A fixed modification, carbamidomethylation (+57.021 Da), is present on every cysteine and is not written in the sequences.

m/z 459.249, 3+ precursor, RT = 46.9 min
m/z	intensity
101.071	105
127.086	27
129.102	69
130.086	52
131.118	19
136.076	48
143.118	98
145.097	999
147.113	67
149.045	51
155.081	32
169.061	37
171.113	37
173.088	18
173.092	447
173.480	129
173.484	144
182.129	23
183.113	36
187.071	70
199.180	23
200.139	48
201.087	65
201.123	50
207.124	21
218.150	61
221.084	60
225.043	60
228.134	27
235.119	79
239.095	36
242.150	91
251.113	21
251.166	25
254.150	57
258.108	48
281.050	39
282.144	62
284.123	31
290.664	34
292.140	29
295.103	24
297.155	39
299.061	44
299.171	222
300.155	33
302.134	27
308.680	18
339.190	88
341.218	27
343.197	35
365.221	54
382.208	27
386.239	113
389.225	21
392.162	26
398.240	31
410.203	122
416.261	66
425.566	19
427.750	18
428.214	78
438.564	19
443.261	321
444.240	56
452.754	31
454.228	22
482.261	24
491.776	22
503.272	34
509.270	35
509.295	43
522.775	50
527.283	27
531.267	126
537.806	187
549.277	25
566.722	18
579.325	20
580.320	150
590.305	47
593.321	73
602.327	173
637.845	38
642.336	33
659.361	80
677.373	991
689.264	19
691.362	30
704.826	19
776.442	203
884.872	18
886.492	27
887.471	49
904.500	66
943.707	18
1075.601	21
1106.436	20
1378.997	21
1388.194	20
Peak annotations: imm(Q) 101.071, y1-H2O 129.102, y1-NH3 130.086, internal GL-CO 143.118, y3^2 145.097, y1 147.113, b2-H2O 155.081, internal EG-H2O 169.061, internal GL 171.113, b2 173.092, internal EG 187.071, y2-H2O 200.139, internal AE 201.087, y2-NH3 201.123, internal PH-CO 207.124, y2 218.150, internal QV 228.134, internal PH 235.119, internal LQ 242.150, internal AEG 258.108, internal EGL-H2O 282.144, b3-H2O 284.123, y6^2 290.664, internal PHG 292.140, internal GPAA 297.155, internal GLQ 299.171, internal EGL 300.155, b3 302.134, y7^2 339.190, internal LQV 341.218, y4 386.239, internal GLQV 398.240, y13^3 425.566, internal EGLQ 428.214, y5 443.261, y9-NH3^2 444.240, y9^2 452.754, b5-H2O 454.228, y10^2 509.295, internal PHGPAA 531.267, y11^2 537.806, y6 580.320, y12-H2O^2 593.321, y12^2 602.327, y13^2 637.845, y7 677.373, y8 776.442, y9-NH3 887.471, y9 904.500
Best hit: TAEGLQVPHGPAAK (prob. 99%)
PTMs: none; Theoretical neutral mass: 1374.7256 Da; Bonds covered: 13 of 13; Precursor neutral mass: 1374.725 Da; Order not shown by the fragments: none

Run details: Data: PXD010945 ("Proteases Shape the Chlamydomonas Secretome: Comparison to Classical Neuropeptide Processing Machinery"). The sample comes from Chlamydomonas reinhardtii. The enzyme used for digestion was trypsin. Fragmentation: HCD; instrument: Orbitrap Fusion.